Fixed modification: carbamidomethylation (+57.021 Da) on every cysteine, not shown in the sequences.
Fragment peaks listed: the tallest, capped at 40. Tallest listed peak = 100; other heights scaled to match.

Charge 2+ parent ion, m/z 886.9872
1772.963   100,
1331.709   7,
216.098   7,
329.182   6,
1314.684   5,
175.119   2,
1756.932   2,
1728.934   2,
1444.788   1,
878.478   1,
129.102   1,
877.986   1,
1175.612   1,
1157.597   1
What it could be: {"SQLLPISQETMTLRR": "90%"}
Modified residues: none; Precursor mass error: -0.9 ppm; Bonds covered: 4 of 14; Protein's organism: Nematostella vectensis; Observed mass: 1771.960 Da; Residues the ladder does not order: S1-Q2, P5-R14
Identified fragments:
| m/z | ion |
|---|---|
| 1772.963 | precursor |
| 1331.709 | y11 |
| 216.098 | b2 |
| 329.182 | b3 |
| 1314.684 | y11-NH3 |
| 175.119 | y1 |
| 1444.788 | y12 |
| 878.478 | precursor-NH3 2+ |
| 877.986 | precursor-H2O 2+ |

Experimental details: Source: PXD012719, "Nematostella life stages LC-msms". Species of origin: Nematostella vectensis. Proteolytic enzyme: trypsin. Acquisition instrument: Q Exactive. Fragment m/z values are singly charged equivalents where a charge could be assigned, and as recorded otherwise.